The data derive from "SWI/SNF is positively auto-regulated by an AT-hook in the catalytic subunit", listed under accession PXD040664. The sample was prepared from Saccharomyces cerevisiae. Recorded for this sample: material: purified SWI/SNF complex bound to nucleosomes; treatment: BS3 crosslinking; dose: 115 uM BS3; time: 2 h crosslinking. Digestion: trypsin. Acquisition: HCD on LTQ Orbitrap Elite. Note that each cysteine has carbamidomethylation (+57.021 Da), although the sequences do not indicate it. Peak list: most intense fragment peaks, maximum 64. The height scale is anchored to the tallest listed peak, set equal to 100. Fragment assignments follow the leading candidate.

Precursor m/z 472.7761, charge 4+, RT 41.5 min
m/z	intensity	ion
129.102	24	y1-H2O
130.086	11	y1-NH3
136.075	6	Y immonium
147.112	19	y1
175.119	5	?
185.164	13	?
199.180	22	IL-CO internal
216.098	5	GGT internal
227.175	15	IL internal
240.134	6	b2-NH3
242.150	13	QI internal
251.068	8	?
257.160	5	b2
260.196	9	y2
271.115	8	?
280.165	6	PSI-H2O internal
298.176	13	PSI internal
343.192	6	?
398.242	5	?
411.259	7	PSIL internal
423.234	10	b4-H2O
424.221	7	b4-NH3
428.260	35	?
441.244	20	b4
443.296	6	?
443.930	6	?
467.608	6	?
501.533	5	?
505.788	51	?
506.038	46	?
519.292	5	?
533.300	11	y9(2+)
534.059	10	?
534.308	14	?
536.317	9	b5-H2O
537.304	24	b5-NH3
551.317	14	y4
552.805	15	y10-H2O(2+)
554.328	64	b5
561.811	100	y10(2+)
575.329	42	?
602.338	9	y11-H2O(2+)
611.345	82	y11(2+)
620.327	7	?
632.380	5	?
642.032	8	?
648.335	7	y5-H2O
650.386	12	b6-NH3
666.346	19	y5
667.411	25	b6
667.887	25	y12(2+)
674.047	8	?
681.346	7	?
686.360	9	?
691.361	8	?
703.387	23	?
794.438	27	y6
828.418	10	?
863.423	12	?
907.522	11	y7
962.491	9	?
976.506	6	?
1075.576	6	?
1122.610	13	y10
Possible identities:
1. KQPSILVGGTLKDYQIK, probability 0.99
Molecular formula: C86H146N22O25 | Theoretical neutral mass: 1887.0829 Da | Share of listed intensity explained: 63% | Backbone bonds with an ion: 12 of 16 | Protein: Transcription regulatory protein SNF2 (SNF2, P22082) | Protein positions: 757-773 | Taxon: Saccharomyces cerevisiae | Measured neutral mass: 1887.075 Da | Order not fixed by the main ion series: K1-Q2, P3-S4, G9-T10, Y14-Q15